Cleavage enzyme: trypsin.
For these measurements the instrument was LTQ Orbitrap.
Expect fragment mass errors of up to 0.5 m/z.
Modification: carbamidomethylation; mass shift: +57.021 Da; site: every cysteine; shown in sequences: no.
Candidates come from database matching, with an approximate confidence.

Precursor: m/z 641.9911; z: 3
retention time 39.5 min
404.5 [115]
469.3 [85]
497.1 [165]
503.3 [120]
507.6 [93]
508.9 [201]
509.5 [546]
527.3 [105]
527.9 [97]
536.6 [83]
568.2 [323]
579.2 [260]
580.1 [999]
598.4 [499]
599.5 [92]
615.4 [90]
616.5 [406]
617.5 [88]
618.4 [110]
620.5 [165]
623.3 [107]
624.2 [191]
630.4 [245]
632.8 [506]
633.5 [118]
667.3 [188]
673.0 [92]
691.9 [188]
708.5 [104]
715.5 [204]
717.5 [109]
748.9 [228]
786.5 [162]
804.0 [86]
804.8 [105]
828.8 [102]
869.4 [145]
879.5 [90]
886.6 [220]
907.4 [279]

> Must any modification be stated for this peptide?
Yes, this peptide carries a heavy SILAC label on K17.

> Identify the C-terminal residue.
K, that is, lysine.

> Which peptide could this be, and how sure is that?
ADLQNHLDTAQHALQDK[Label:13C(6)]
Certainty: 99%

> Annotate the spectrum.
m/z 509.5: y9^2 or y4
m/z 580.1: y5 or y15^3
m/z 623.3: y11^2
m/z 673.0: b12^2
m/z 691.9: y12^2
m/z 708.5: b13^2
m/z 717.5: y6
m/z 748.9: y13^2
m/z 828.8: b15^2
m/z 869.4: y15^2
m/z 886.6: b16^2
m/z 907.4: b8

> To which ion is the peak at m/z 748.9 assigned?
The peak at m/z 748.9 is y13^2: the last 13 residues (NHLDTAQHALQDK), charge 2+.

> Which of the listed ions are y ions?
y6, y11, y12, y13 and y15.

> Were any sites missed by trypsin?
Missed cleavages: none.